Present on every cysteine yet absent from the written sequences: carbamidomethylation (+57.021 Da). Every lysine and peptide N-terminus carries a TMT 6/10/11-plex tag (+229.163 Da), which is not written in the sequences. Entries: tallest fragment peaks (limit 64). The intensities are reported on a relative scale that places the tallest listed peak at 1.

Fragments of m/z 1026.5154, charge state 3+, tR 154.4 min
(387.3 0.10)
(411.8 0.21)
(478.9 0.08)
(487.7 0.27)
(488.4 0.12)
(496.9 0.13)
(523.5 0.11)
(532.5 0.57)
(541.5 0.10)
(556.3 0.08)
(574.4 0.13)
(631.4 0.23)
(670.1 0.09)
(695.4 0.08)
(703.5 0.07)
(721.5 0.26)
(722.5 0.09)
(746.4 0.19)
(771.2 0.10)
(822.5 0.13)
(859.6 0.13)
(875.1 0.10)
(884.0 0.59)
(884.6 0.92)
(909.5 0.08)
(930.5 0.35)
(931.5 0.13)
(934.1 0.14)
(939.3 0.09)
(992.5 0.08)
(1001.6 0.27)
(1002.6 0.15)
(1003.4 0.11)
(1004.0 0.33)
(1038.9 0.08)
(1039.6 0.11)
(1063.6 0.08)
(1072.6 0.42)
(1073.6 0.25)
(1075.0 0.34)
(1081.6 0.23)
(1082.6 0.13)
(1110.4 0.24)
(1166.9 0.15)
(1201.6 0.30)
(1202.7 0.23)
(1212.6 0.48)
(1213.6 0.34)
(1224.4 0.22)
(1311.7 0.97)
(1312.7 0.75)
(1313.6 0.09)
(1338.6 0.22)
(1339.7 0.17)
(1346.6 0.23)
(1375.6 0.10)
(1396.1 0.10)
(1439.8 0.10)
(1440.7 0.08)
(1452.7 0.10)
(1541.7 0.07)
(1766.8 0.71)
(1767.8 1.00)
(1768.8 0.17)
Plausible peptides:
1. VSASFTSTAMVPETTHEAAAIDEDVLR (0.99)
Modified residues: only the fixed ones; Formula: C129[13C]4H214N33[15N]O47S; Error: +0.6 ppm; Matched intensity: 71%; Bonds covered: 21 of 26; Protein: RING-type E3 ubiquitin-protein ligase PPIL2 (PPIL2, Q13356); Location: 246-272; Species: Homo sapiens; Stretches of unproven order: S2-S4, T8-A9, P12-E13, E23-D24
Fragment ions:
1311.7  b11
1312.7  b11 M+1
1766.8  y16
884.0  y16 2+
1212.6  b10
1072.6  y10
930.5  y8
1213.6  b10 M+1
1075.0  b19 2+
1201.6  y11
1001.6  y9
721.5  b5
1073.6  y10 M+1
1110.4  b20 2+
1081.6  b9
1202.7  y11 M+1
631.4  y5
1346.6  b24 2+
1224.4  b22 2+
1338.6  y12
411.8  b6 2+
746.4  y6
1339.7  y12 M+1
1002.6  y9 M+1
1166.9  b21 2+
859.6  y7
1082.6  b9 M+1
574.4  b4
822.5  b6
931.5  y8 M+1
875.1  y16-H2O 2+
387.3  y3
541.5  b9 2+
1396.1  b25 2+
1375.6  y26 2+
1452.7  b26 2+
1439.8  y13
771.2  y14 2+
670.1  y12 2+
722.5  b5 M+1
939.3  b16 2+
1063.6  b9-H2O
1440.7  y13 M+1
1038.9  b18 2+
909.5  b7
992.5  b8-H2O
556.3  b4-H2O
703.5  b5-H2O

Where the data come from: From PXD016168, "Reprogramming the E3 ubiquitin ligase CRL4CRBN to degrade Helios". Sample organism: Homo sapiens. Experimental condition: run type: fraction series; strain: Jurkat; material: cells; health: T-cell acute lymphoblastic leukemia cell line; time: 4 hours; tmt channels: vehicle (DMSO) x3, ALV1 1 µM, ALV2 1 µM; fraction: 9. The protein sample was treated with trypsin for digestion. For these measurements the instrument was Orbitrap Fusion Lumos and fragmentation was done by CID. Expect fragment mass errors of up to 0.5 m/z.